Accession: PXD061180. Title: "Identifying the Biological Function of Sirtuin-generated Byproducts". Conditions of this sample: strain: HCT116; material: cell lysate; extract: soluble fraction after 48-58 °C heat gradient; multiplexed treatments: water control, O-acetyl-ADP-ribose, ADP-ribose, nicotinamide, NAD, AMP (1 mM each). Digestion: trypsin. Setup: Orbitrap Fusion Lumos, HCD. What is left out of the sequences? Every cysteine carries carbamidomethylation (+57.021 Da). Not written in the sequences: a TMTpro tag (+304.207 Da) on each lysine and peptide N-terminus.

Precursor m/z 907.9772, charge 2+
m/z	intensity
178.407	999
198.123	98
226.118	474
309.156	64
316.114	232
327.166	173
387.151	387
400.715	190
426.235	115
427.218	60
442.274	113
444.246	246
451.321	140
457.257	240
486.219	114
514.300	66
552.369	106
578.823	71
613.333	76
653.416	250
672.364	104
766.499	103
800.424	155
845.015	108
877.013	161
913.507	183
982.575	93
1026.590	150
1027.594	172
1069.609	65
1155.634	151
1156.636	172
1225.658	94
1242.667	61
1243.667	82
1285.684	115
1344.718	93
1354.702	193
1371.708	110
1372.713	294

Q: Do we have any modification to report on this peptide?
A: No, nothing to report.

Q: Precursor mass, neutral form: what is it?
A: It is 1813.940 Da, since (m/z − 1.00728) × 2 gives that value.

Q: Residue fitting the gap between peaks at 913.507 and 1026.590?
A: The gap amounts to 113.083; the matching residue is leucine or isoleucine (L/I) at residue mass 113.084.

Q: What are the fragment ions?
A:
mz,ion
444.246,y4
442.274,b1
672.364,b3
800.424,b4
913.507,b5
1026.590,b6
1155.634,b7
1242.667,b8
1371.708,b9
426.235,y4-18
427.218,y4-17
309.156,int(PQT-18)
327.166,int(PQT)
1027.594,b6 13C
1156.636,b7 13C
1243.667,b8 13C

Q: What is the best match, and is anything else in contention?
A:
1. HTEQLLESEPQTV (99%)

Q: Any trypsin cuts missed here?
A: None present.

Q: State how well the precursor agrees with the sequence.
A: m/z calculated: 907.9764. Resulting error: +0.9 ppm.

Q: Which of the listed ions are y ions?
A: y4.